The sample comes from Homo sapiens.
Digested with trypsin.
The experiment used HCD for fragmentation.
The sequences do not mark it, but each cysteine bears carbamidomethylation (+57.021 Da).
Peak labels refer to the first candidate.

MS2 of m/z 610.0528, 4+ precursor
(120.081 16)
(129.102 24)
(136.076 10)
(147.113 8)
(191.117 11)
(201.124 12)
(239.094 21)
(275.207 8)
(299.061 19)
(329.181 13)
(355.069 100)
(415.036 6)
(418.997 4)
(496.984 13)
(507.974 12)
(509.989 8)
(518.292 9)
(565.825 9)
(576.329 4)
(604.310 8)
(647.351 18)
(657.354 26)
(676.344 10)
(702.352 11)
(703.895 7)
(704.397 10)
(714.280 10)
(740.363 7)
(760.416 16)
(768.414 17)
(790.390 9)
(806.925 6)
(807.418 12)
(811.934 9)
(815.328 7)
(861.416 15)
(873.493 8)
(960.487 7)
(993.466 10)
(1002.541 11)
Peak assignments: 120.081 is immonium F; 129.102 is y1-H2O; 136.076 is immonium Y; 147.113 is y1; 191.117 is a2; 275.207 is y2; 518.292 is y4; 565.825 is y9^2+; 647.351 is y10^2+; 703.895 is y11^2+; 704.397 is y11^2+ M+1; 714.280 is b6; 740.363 is y18^3+; 760.416 is y6; 768.414 is y12^2+; 811.934 is y13^2+; 815.328 is b7; 873.493 is y7; 1002.541 is y8
Top candidate: AFDHENTSELYKELLENEKK
Estimated confidence: high, 99%
Formula: C107H165N27O38
Theoretical neutral mass: 2436.1809 Da
Share of listed intensity explained: 40%
Species: Homo sapiens